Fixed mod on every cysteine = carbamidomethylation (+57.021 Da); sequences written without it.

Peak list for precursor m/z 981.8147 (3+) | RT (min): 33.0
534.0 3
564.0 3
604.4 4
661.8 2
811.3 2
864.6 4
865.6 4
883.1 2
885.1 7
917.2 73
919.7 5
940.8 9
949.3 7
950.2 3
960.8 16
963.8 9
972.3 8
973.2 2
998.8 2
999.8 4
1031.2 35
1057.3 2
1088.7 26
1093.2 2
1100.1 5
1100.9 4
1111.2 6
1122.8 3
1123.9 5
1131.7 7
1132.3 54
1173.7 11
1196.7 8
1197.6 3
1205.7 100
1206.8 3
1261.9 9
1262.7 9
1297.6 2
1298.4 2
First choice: VSYAIFSDVEPNPTTDTVNRGTEKM[+15.9949]R [high]
Elemental formula: C125H199N35O45S; Calculated mass: 2942.4080 Da; Precursor error: +4.8 ppm; Bond coverage: 8 of 25; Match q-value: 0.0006; From protein: Aldehyde-alcohol dehydrogenase (C8U37_1337, A0A2T5I843); Protein's organism: Trichococcus patagoniensis; Stretches of unproven order: V1-Y3, V9-E10, P11-D16, T17-R26
Ions assigned:
- y_10(2+), 604.4
- y_16(2+), 917.2
- y_18(2+), 1031.2
- y_19(2+), 1088.7
- y_20(2+), 1132.3
- y_21(2+), 1205.7
- y_22(2+), 1261.9
- y_23(2+), 1297.6

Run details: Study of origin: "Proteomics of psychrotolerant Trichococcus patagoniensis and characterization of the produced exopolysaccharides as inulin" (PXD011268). Biological source: Trichococcus patagoniensis. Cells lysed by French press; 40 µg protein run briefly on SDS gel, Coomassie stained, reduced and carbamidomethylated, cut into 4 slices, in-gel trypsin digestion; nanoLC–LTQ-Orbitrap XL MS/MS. Sample details: strain: DSM 18806T; material: cells; treatment: growth at 30 °C; extract: French press lysate, in-gel tryptic digest; fraction: gel slice a. The enzyme used for digestion was trypsin. Peptide fragmentation: CID. Fragment m/z values are accurate only to about 0.5.